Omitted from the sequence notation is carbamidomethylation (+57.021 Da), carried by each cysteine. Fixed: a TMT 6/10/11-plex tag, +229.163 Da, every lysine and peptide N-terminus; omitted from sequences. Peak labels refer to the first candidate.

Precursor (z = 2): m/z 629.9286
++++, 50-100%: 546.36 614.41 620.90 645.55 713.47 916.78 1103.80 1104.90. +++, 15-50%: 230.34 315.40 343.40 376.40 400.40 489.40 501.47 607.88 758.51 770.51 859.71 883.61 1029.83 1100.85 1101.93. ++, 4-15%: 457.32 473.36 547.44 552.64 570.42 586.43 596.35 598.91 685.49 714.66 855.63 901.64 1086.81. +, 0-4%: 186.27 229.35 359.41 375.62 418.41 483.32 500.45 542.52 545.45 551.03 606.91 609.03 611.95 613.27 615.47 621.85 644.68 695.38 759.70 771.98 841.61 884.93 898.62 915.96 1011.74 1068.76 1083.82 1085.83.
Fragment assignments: y1 376.40 | y2 489.40 | y3 546.36 | y4 645.55 | y5 758.51 | y6 859.71 | y7 916.78 | b1 343.40 | b2 400.40 | b3 501.47 | b4 614.41 | b5 713.47 | b6 770.51 | b7 883.61 | y7-H2O 898.62 | b3-H2O 483.32 | b4-H2O 596.35 | a1 315.40 | a3 473.36 | a4 586.43 | a5 685.49 | a7 855.63 | p-H2O^2 620.90 | y3 iso1 547.44 | b4 iso1 615.47 | b5 iso1 714.66 | y5 iso1 759.70
Top candidate: LGTLVGLK (confidence 0.99)
Modifications: only the fixed ones; Chemical formula: C53[13C]8H109N11[15N]2O14; Precursor mass error: +0.0 ppm; Intensity explained: 67%; Bond coverage: 7 of 7; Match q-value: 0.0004

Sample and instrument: Organism(s): Paratrimastix pyriformis. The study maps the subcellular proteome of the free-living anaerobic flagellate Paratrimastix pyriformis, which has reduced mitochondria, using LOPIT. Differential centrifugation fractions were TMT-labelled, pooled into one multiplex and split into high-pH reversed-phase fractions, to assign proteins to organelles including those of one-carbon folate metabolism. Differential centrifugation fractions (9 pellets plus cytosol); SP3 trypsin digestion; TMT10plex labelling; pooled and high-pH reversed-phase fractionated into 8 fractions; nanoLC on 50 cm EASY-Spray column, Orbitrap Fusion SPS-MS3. Sample conditions: material: cells; tmt channels: differential centrifugation subcellular fractions (LOPIT). Protein digestion was performed with trypsin. Acquisition: CID on Orbitrap Fusion. Fragments were measured at unit resolution, so match them within 0.5 m/z.